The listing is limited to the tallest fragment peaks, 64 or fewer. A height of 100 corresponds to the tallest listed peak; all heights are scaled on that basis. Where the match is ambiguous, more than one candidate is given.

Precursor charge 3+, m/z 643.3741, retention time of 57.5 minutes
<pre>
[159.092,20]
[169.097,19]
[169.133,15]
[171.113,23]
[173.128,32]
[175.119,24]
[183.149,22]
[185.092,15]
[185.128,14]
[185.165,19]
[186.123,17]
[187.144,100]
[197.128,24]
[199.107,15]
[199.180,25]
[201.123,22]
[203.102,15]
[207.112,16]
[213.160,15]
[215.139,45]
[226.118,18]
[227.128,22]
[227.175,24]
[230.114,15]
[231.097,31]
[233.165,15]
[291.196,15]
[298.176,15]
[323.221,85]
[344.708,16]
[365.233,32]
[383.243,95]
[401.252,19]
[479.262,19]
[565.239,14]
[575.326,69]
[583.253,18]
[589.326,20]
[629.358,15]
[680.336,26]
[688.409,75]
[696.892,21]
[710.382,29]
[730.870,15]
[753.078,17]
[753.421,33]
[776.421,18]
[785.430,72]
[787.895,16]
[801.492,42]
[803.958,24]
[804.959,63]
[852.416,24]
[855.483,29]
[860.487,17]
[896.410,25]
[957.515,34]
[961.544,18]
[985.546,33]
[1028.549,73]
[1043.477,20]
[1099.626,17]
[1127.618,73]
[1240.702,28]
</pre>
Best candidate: [Gln->pyro-Glu]-QTGLARLYAAVIISQGRK
Confidence: 0.90
PTMs: cyclisation to pyroglutamate on the N-terminus | Molecular formula: C86H146N26O24 | Calculated mass: 1927.1003 Da | Bonds covered: 5 of 17 | Species: Drosophila melanogaster | Precursor neutral mass: 1927.100 Da | Order not fixed by the main ion series: Q1-A9, S14-K18
Fragment ions:
185.092	a2
344.708	y6 2+
401.252	y7 2+
479.262	b9 2+
575.326	y5
688.409	y6
776.421	b15-NH3 2+
801.492	y7
957.515	b9
1028.549	b10
1099.626	a11
1127.618	b11
1240.702	b12

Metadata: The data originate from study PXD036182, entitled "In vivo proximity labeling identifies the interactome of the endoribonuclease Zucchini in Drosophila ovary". Species sampled: Drosophila melanogaster. Sample details: material: ovary; genotype: transgenic Zucchini-TurboID; treatment: bait: Zucchini-TurboID; extract: streptavidin-enriched biotinylated peptides. Protein cleavage by trypsin. Instrument: Orbitrap Eclipse (fragmentation by HCD).